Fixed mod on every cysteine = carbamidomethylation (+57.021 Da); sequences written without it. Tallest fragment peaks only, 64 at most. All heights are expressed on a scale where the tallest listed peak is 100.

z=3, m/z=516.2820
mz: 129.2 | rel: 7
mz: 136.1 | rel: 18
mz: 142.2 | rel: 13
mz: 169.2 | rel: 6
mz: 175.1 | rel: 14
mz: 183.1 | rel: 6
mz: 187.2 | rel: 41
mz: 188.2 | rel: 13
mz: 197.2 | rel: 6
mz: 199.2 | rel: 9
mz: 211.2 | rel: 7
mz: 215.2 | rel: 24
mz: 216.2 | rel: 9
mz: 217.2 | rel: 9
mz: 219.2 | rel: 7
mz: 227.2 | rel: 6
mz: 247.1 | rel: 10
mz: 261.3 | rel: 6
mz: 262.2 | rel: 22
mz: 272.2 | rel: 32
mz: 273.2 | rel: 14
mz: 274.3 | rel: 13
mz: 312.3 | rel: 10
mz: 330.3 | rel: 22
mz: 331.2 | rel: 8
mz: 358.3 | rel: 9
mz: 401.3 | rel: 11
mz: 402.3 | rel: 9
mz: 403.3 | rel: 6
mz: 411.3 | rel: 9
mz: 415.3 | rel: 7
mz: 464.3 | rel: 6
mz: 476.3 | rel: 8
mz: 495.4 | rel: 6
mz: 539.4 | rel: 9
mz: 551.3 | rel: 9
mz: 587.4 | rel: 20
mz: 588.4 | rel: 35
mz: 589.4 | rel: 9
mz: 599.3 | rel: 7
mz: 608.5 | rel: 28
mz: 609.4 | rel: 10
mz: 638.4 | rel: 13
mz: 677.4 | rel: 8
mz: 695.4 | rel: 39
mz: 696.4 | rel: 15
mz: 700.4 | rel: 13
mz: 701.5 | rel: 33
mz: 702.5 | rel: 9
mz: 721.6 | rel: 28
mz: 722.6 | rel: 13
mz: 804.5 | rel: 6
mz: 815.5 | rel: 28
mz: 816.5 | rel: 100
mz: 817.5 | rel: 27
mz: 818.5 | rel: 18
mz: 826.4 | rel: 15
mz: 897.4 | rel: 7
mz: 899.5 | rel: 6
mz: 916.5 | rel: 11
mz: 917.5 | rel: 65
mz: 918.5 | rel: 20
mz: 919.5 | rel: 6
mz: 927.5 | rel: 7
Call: KPLVGIIMGSSSDSR
Confidence in the match: very strong
Mass error: +3.7 ppm | Cleavages seen: 9 of 14 | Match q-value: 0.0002 | Precursor neutral mass: 1545.824 Da | Residues the ladder does not order: K1-G5, S12-D13
Explained peaks:
mz: 129.2 | rel: 7 | annotation: n/a
mz: 136.1 | rel: 18 | annotation: n/a
mz: 142.2 | rel: 13 | annotation: n/a
mz: 169.2 | rel: 6 | annotation: n/a
mz: 175.1 | rel: 14 | annotation: y(1)+
mz: 183.1 | rel: 6 | annotation: n/a
mz: 187.2 | rel: 41 | annotation: n/a
mz: 188.2 | rel: 13 | annotation: n/a
mz: 197.2 | rel: 6 | annotation: n/a
mz: 199.2 | rel: 9 | annotation: n/a
mz: 211.2 | rel: 7 | annotation: n/a
mz: 215.2 | rel: 24 | annotation: n/a
mz: 216.2 | rel: 9 | annotation: n/a
mz: 217.2 | rel: 9 | annotation: n/a
mz: 219.2 | rel: 7 | annotation: n/a
mz: 227.2 | rel: 6 | annotation: n/a
mz: 247.1 | rel: 10 | annotation: n/a
mz: 261.3 | rel: 6 | annotation: n/a
mz: 262.2 | rel: 22 | annotation: y(2)+
mz: 272.2 | rel: 32 | annotation: n/a
mz: 273.2 | rel: 14 | annotation: n/a
mz: 274.3 | rel: 13 | annotation: n/a
mz: 312.3 | rel: 10 | annotation: n/a
mz: 330.3 | rel: 22 | annotation: n/a
mz: 331.2 | rel: 8 | annotation: n/a
mz: 358.3 | rel: 9 | annotation: n/a
mz: 401.3 | rel: 11 | annotation: n/a
mz: 402.3 | rel: 9 | annotation: n/a
mz: 403.3 | rel: 6 | annotation: n/a
mz: 411.3 | rel: 9 | annotation: n/a
mz: 415.3 | rel: 7 | annotation: n/a
mz: 464.3 | rel: 6 | annotation: y(4)+
mz: 476.3 | rel: 8 | annotation: n/a
mz: 495.4 | rel: 6 | annotation: b(5)+
mz: 539.4 | rel: 9 | annotation: n/a
mz: 551.3 | rel: 9 | annotation: y(5)+
mz: 587.4 | rel: 20 | annotation: n/a
mz: 588.4 | rel: 35 | annotation: n/a
mz: 589.4 | rel: 9 | annotation: n/a
mz: 599.3 | rel: 7 | annotation: n/a
mz: 608.5 | rel: 28 | annotation: b(6)+
mz: 609.4 | rel: 10 | annotation: b(6)+ isotope
mz: 638.4 | rel: 13 | annotation: y(6)+
mz: 677.4 | rel: 8 | annotation: y(7)-H2O+
mz: 695.4 | rel: 39 | annotation: y(7)+
mz: 696.4 | rel: 15 | annotation: y(7)+ isotope
mz: 700.4 | rel: 13 | annotation: n/a
mz: 701.5 | rel: 33 | annotation: n/a
mz: 702.5 | rel: 9 | annotation: n/a
mz: 721.6 | rel: 28 | annotation: b(7)+
mz: 722.6 | rel: 13 | annotation: b(7)+ isotope
mz: 804.5 | rel: 6 | annotation: n/a
mz: 815.5 | rel: 28 | annotation: n/a
mz: 816.5 | rel: 100 | annotation: n/a
mz: 817.5 | rel: 27 | annotation: n/a
mz: 818.5 | rel: 18 | annotation: n/a
mz: 826.4 | rel: 15 | annotation: y(8)+
mz: 897.4 | rel: 7 | annotation: n/a
mz: 899.5 | rel: 6 | annotation: n/a
mz: 916.5 | rel: 11 | annotation: n/a
mz: 917.5 | rel: 65 | annotation: n/a
mz: 918.5 | rel: 20 | annotation: n/a
mz: 919.5 | rel: 6 | annotation: n/a
mz: 927.5 | rel: 7 | annotation: n/a

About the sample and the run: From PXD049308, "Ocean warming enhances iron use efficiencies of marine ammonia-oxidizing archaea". Sample source (organism): Nitrosopumilus maritimus SCM1. Sample details: strain: SCM1; material: whole cells; medium: trace metal clean medium with 1 mM ammonia. The enzyme used for digestion was trypsin. Analysis was carried out on Orbitrap Fusion. Fragments were measured at unit resolution, so match them within 0.5 m/z.